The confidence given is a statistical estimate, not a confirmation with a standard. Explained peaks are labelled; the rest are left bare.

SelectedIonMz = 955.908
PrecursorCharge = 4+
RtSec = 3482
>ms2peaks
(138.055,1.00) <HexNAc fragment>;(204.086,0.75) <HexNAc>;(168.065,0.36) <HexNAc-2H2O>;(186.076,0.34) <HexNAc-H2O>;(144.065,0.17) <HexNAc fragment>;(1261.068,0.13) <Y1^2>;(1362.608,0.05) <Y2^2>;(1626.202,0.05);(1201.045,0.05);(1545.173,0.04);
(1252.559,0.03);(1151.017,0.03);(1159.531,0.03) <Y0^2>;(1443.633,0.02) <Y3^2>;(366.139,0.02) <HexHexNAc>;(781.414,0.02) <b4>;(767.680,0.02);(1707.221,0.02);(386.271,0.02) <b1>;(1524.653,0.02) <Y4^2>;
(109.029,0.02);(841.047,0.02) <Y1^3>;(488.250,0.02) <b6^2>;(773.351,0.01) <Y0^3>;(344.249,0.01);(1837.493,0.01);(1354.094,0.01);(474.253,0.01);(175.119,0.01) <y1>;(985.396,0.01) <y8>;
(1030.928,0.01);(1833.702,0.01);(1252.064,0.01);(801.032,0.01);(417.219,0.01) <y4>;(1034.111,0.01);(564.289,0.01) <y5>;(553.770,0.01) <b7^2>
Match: [TMT6plex]-RHEEGHMLN[Glycan:HexNAc5Hex3]C[Carbamidomethyl]TC[Carbamidomethyl]FGQGR picked at isotope +1
Reliability: 90%
Modifications: a TMT 6/10/11-plex tag on the N-terminus, an N-glycan of composition HexNAc5Hex3 on N9, carbamidomethylation on C10 and carbamidomethylation on C12
Intensity explained: 90%
Bonds covered: 8 of 16
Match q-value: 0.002
From protein: Fibronectin (Fn1, P11276)
Position in protein: 534-550
Taxon: Mus musculus

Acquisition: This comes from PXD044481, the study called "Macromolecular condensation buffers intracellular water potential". Source organism: Mus musculus. Lysis in urea, Lys-C/trypsin digestion, TMT10plex labelling, pooled, basic pH reverse-phase fractionation into 18 fractions, nanoLC-MS/MS on Q Exactive Plus, data-dependent acquisition. Recorded for this sample: material: primary lung fibroblasts; tmt channels: control, hypoosmotic, hyperosmotic, low temperature, high temperature (duplicates) mixed in one run. Proteolysis was carried out with trypsin. The experiment used HCD for fragmentation.